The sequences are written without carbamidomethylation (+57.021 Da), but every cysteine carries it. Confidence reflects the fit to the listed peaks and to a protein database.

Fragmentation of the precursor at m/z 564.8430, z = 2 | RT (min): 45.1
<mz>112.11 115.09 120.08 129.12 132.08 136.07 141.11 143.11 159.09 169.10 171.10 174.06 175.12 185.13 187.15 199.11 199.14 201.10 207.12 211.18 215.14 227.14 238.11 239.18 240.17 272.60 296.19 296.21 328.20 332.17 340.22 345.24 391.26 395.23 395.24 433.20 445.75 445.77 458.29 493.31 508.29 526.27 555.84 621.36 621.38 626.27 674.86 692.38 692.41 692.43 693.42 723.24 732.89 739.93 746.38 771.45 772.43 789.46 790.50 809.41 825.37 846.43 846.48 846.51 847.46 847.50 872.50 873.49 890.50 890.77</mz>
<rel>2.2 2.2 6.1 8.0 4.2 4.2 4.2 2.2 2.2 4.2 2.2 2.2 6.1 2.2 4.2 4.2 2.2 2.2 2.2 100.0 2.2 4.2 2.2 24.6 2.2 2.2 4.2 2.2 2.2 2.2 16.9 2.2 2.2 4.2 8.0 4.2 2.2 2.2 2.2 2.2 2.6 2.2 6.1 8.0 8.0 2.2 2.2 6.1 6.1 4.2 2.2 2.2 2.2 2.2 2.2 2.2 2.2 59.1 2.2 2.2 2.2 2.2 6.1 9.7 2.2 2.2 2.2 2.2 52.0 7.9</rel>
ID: (+26)-LVTPAYIAVR [0.80]
Matched peaks: a2 at 211.18 | y7 at 789.46 | y8 at 890.50 | b2 at 239.18 | b3 at 340.22 | y7 2+ at 395.24 | y5 at 621.38 | y1 at 175.12 | prec-H2O 2+ at 555.84 | y6 at 692.41 | int(PA) at 169.10 | int(TP) at 199.11 | int(TPAY) at 433.20 | b5 at 508.29 | a1 at 112.11 | int(IA) at 185.13 | y3-NH3 at 328.20 | y3 at 345.24 | y8 2+ at 445.75 | y4 at 458.29 | y6 isotope at 693.42 | y7-NH3 at 772.43 | y8-H2O at 872.50 | y8-NH3 at 873.49

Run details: In terms of species, the sample is from Vitis vinifera. Conditions of this sample: material: leaf apoplastic fluid; extract: apoplastic proteins, methanol/ammonium acetate precipitated, in-gel trypsin digest. Protease for the digest: trypsin. Instrument | TripleTOF 6600.